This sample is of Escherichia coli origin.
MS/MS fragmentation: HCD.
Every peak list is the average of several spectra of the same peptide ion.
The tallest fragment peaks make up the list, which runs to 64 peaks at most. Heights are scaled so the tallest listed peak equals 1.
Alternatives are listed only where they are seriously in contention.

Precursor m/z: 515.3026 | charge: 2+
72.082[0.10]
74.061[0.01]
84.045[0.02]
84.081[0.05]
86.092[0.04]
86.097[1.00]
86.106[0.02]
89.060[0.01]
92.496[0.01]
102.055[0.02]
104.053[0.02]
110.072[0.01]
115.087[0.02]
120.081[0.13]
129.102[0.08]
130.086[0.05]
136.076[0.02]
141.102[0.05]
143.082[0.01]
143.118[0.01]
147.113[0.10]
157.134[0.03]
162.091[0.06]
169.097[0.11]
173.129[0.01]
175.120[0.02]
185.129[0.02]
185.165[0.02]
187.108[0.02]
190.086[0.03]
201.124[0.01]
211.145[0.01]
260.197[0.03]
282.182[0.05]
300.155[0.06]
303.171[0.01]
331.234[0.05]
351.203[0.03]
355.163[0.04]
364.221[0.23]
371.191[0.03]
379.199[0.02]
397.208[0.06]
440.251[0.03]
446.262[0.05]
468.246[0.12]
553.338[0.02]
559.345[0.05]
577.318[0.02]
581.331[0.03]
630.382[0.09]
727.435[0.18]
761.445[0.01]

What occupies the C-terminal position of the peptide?
The residue is lysine (K).

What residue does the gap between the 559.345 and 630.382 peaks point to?
Measured gap 71.037 versus residue mass 71.037: a match to alanine (A).

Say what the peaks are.
* 147.11 = y(1) +K
* 260.20 = y(2) +I
* 331.23 = y(3) +A
* 446.26 = y(4) +D
* 559.35 = y(5) +I
* 630.38 = y(6) +A
* 727.44 = y(7) +P
* 364.22 = y(7)++
* 190.09 = b(1) +(ac)-F
* 303.17 = b(2) +L
* 129.10 = y(1)-H2O
* 130.09 = y(1)-NH3
* 162.09 = a(1)
* 141.10 = internal-PA-CO
* 157.13 = internal-AI-CO
* 169.10 = internal-PA
* 185.13 = internal-AI
* 211.15 = internal-LP
* 282.18 = internal-LPA
* 300.16 = internal-AID
* 371.19 = internal-AIDA
* 397.21 = internal-PAID
* 468.25 = internal-PAIDA
* 581.33 = internal-PAIDAI
* 84.08 = imm(K-NH3)
* 86.10 = imm(L/I)
* 120.08 = imm(F)

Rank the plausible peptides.
(ac)-FLPAIDAIK - confident, 99%

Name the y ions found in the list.
y1, y2, y3, y4, y5, y6 and y7.

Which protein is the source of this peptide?
Cell division protein ZapE (zapE, P64612), residues 191 to 199.

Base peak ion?
The ion imm(L/I) gives the peak at m/z 86.097; it corresponds to the immonium ion of leucine or isoleucine.

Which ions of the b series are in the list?
b1 and b2.